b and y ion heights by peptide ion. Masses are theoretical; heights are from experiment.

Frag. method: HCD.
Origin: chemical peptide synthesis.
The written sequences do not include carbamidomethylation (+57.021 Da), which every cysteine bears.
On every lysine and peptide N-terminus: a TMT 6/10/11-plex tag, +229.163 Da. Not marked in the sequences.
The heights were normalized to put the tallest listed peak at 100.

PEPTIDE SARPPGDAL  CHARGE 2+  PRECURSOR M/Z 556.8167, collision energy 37
910.494, 1% (b7)
796.431, 3% (y8)
569.293, 21% (y6)
544.340, 5% (b3)
491.269, 6% (b8++)
472.240, 4% (y5)
455.751, 100% (b7++)
398.237, 2% (b6++)
388.239, 4% (b2)
317.202, 4% (b1)
203.139, 4% (y2)
132.102, 4% (y1)

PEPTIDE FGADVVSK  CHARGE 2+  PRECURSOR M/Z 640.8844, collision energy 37
904.530, 37% (y7)
847.509, 10% (y6)
818.461, 31% (b6)
776.472, 15% (y5)
719.393, 40% (b5)
661.445, 40% (y4)
620.324, 100% (b4)
562.376, 26% (y3)
505.297, 14% (b3)
463.308, 41% (y2)
434.260, 12% (b2)
377.239, 22% (b1)
376.276, 18% (y1)

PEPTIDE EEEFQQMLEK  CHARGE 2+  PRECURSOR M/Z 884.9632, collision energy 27
1410.714, 24% (y9)
1393.651, 33% (b9)
1281.671, 19% (y8)
1264.608, 18% (b8)
1152.628, 33% (y7)
1151.524, 35% (b7)
1020.484, 45% (b6)
1005.560, 22% (y6)
892.425, 49% (b5)
877.501, 40% (y5)
764.366, 51% (b4)
749.443, 51% (y4)
618.402, 45% (y3)
617.298, 56% (b3)
505.318, 52% (y2)
488.255, 42% (b2)
376.276, 100% (y1)
359.213, 41% (b1)

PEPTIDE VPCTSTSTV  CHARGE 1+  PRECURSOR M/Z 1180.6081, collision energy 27
1063.529, 13% (b8)
962.481, 12% (b7)
875.449, 10% (b6)
852.377, 100% (y8)
774.402, 8% (b5)
755.324, 1% (y7)
687.370, 10% (b4)
595.293, 2% (y6)
586.322, 7% (b3)
426.291, 2% (b2)
329.239, 53% (b1)

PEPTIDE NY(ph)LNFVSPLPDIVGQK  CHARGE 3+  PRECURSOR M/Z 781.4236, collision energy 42
1060.507, 12% (b6)
985.588, 44% (y7)
961.438, 38% (b5)
888.535, 13% (y6)
814.370, 88% (b4)
773.508, 20% (y5)
700.327, 28% (b3)
660.424, 47% (y4)
587.243, 54% (b2)
561.356, 100% (y3)
504.334, 26% (y2)
376.276, 74% (y1)
344.213, 15% (b1)

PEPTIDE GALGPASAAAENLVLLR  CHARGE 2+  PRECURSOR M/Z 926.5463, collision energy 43
1381.780, 21% (y14)
1324.758, 16% (y13)
1239.653, 16% (b12)
1156.668, 11% (y11)
1125.610, 10% (b11)
1069.636, 10% (y10)
996.568, 15% (b10)
927.562, 11% (y8)
925.530, 15% (b9)
854.493, 16% (b8)
783.456, 18% (b7)
727.482, 18% (y6)
696.424, 11% (b6)
613.440, 10% (y5)
528.334, 45% (b4)
500.355, 10% (y4)
471.313, 46% (b3)
401.287, 7% (y3)
358.229, 100% (b2)
288.203, 9% (y2)
287.192, 60% (b1)
175.119, 69% (y1)

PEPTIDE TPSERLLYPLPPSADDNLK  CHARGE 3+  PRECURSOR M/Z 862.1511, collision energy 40
1399.815, 19% (b10)
1395.768, 5% (y11)
1298.715, 4% (y10)
1286.731, 8% (b9)
1189.678, 22% (b8)
1185.631, 59% (y9)
1127.618, 8% (y18++)
1088.578, 59% (y8)
1048.547, 4% (b17++)
1035.575, 3% (y16++)
1026.615, 15% (b7)
991.526, 43% (y7)
971.054, 2% (y15++)
934.012, 3% (b15++)
904.494, 23% (y6)
840.980, 2% (b13++)
833.457, 25% (y5)
800.446, 10% (b5)
748.937, 10% (b11++)
718.430, 49% (y4)
700.411, 27% (b10++)
643.869, 62% (b9++)
603.403, 70% (y3)
595.343, 41% (b8++)
593.319, 49% (y9++)
544.793, 20% (y8++)
515.303, 10% (b3)
513.811, 23% (b7++)
489.360, 36% (y2)
457.269, 13% (b6++)
400.727, 40% (b5++)
376.276, 100% (y1)
331.218, 56% (b1)

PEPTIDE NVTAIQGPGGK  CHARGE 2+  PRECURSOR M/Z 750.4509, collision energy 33
1156.689, 16% (y10)
1124.626, 3% (b10)
1067.605, 7% (b9)
1057.620, 44% (y9)
956.573, 28% (y8)
913.530, 28% (b7)
885.536, 40% (y7)
856.509, 59% (b6)
772.451, 54% (y6)
728.450, 78% (b5)
644.393, 100% (y5)
615.366, 73% (b4)
587.371, 60% (y4)
544.329, 45% (b3)
443.282, 44% (b2)
433.297, 11% (y2)
376.276, 15% (y1)
344.213, 37% (b1)

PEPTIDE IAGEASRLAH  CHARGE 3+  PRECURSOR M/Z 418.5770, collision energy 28
911.469, 6% (y9)
840.432, 3% (y8)
758.425, 1% (b6)
671.393, 4% (b5)
654.368, 11% (y6)
600.355, 23% (b4)
583.331, 9% (y5)
549.827, 100% (b9++)
514.309, 16% (b8++)
496.299, 2% (y4)
471.313, 17% (b3)
457.766, 20% (b7++)
456.238, 4% (y9++)
420.720, 2% (y8++)
414.291, 6% (b2)
392.209, 1% (y7++)
343.254, 5% (b1)
340.198, 2% (y3)
327.688, 12% (y6++)
292.169, 2% (y5++)
227.114, 3% (y2)
156.077, 63% (y1)

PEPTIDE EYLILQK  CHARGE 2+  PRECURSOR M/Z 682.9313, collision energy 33
1006.650, 28% (y6)
989.587, 16% (b6)
861.528, 39% (b5)
843.586, 31% (y5)
748.444, 83% (b4)
730.502, 57% (y4)
635.360, 93% (b3)
617.418, 100% (y3)
522.276, 63% (b2)
504.334, 63% (y2)
376.276, 56% (y1)
359.213, 77% (b1)

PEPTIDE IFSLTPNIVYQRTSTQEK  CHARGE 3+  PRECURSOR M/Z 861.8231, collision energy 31
1121.107, 100% (y17++)
1047.573, 40% (y16++)
947.515, 40% (y14++)
896.991, 60% (y13++)
791.486, 60% (b5)
690.439, 20% (b4)
577.355, 20% (b3)
490.323, 20% (b2)
376.276, 40% (y1)
343.254, 80% (b1)

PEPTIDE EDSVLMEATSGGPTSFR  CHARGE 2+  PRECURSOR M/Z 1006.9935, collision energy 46
1033.507, 9% (b7)
980.480, 5% (y10)
904.465, 12% (b6)
808.395, 4% (y8)
773.424, 38% (b5)
721.363, 5% (y7)
664.341, 4% (y6)
660.340, 45% (b4)
607.320, 3% (y5)
561.272, 58% (b3)
474.240, 100% (b2)
409.219, 5% (y3)
359.213, 29% (b1)
322.187, 7% (y2)
175.119, 37% (y1)